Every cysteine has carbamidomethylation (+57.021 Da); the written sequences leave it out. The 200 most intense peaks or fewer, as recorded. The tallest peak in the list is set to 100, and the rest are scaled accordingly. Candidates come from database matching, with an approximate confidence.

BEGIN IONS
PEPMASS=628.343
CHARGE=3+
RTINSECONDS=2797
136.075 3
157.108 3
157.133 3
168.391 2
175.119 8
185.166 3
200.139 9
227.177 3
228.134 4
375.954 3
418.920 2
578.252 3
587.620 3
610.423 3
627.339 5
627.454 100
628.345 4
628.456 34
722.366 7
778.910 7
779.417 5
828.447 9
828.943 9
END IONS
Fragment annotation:
- y1 +R, 175.119
- y13²⁺, 722.366
- y14²⁺ +L, 778.910
- y15²⁺ +V, 828.447
- b2 +NI, 228.134
- y1-H2O, 157.108
- a2, 200.139
- precursor³⁺, 628.345
- immonium Y, 136.075
- y14²⁺ iso1, 779.417
- y15²⁺ iso1, 828.943
Candidate: NIVLSGGSTLYKDFGRR
Match confidence: 90%
Modifications: none
Elemental formula: C83H135N25O25
Theoretical neutral mass: 1882.0061 Da
Cleavages seen: 4 of 16
Taxon: Aspergillus brasiliensis
Precursor neutral mass: 1882.007 Da
Residues the ladder does not order: N1-I2, S5-R16

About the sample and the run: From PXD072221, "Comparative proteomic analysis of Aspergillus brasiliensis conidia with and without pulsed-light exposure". This sample is of Aspergillus brasiliensis CBS 101740 origin. Sample details: strain: CBS 101740; material: conidia; treatment: pulsed light; dose: 1.24 J/cm2. The proteins were cleaved with trypsin. The spectra were recorded on Q Exactive HF.